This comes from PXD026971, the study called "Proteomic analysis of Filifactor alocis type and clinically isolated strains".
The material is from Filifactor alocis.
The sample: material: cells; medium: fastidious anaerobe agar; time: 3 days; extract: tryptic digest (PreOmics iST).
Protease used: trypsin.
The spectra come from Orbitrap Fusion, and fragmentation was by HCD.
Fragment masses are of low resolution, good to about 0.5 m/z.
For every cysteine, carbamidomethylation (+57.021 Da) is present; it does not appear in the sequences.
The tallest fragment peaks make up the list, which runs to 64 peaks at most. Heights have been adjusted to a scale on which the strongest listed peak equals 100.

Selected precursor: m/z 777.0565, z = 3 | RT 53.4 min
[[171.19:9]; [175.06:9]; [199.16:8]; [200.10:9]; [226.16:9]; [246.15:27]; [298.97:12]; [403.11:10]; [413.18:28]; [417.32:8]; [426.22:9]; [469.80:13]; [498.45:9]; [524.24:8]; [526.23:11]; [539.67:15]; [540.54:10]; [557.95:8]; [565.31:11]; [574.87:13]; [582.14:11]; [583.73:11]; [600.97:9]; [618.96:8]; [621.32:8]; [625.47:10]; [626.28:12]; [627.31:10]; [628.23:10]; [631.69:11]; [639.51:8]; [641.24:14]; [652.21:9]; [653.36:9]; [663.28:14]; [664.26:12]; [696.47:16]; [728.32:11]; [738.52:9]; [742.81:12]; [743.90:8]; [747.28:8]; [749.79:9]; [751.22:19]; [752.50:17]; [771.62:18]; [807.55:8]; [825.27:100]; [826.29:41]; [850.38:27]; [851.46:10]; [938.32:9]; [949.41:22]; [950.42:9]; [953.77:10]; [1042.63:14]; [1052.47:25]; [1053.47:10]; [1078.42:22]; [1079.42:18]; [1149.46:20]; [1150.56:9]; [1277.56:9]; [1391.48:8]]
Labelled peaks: {"y1": 175.06, "y2": 246.15, "y7²⁺": 413.18, "y8²⁺": 469.80, "b11²⁺": 539.67, "y11²⁺": 626.28, "b13²⁺": 639.51, "b7": 652.21, "b14²⁺": 696.47, "y6": 728.32, "b8": 751.22, "y7": 825.27, "y7 isotope": 826.29, "b9": 850.38, "b9 isotope": 851.46, "y8": 938.32, "b10": 949.41, "b10 isotope": 950.42, "b20²⁺": 1042.63, "y9": 1052.47, "y9 isotope": 1053.47, "b11": 1078.42, "b11 isotope": 1079.42, "b12": 1149.46, "b12 isotope": 1150.56, "b13": 1277.56, "b14": 1391.48}
Candidate: GEGASHLVVVEAQNLPTEHDAR
Assignment confidence: high
Elemental formula: C98H157N31O35 | Protein match: Arginine biosynthesis bifunctional protein ArgJ (argJ, D6GTX8) | Position in protein: 276-297 | Observed mass: 2328.148 Da | Specificity: one end was not made by the enzyme | Order taken from the database: G1-L7, T17-D20